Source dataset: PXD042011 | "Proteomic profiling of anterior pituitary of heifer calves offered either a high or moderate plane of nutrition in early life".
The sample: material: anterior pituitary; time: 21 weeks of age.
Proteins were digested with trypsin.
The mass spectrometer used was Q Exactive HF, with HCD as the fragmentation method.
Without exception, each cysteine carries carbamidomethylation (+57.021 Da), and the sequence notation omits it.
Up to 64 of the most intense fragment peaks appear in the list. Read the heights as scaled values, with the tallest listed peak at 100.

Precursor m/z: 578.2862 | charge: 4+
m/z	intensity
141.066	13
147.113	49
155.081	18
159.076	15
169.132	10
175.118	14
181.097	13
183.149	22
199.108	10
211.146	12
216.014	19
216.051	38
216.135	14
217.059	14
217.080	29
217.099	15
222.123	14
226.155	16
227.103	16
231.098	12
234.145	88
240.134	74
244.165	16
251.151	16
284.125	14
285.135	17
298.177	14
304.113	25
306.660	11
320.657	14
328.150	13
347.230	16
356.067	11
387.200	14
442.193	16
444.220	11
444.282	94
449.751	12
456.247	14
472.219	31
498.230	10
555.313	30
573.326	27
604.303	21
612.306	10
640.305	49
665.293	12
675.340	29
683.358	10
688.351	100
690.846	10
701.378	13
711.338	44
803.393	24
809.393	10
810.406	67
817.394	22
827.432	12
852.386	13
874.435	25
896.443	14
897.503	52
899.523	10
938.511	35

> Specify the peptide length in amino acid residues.
The peptide has 21 residues.

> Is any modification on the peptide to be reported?
No modifications to list.

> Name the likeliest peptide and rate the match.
{"ADREPAAVKPTENNEDEPISK": "99%"}

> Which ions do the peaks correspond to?
y6 = 688.351, y4 = 444.282, y2 = 234.145, int. PAA = 240.134, b8 = 810.406, b6 = 640.305, y1 = 147.113, b7 = 711.338, b9 = 938.511, b4 = 472.219, y5-H2O = 555.313, y5 = 573.326, y7 = 817.394, int. PI-CO = 183.149, b5++ = 285.135, y3 = 347.230, int. EP = 227.103, int. PTEN = 442.193, int. KP = 226.155, a2 = 159.076, b6++ = 320.657, int. PIS = 298.177, int. KPTE = 456.247, y2-H2O = 216.135, int. PT-H2O = 181.097, int. PTE = 328.150, int. PI = 211.146, int. TE = 231.098, a4 = 444.220, int. DREP = 498.230, int. PT = 199.108

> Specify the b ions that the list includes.
b4, b5, b6, b7, b8 and b9.

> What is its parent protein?
Eukaryotic translation initiation factor 5B (EIF5B, F1N6Y7), residues 74 to 94.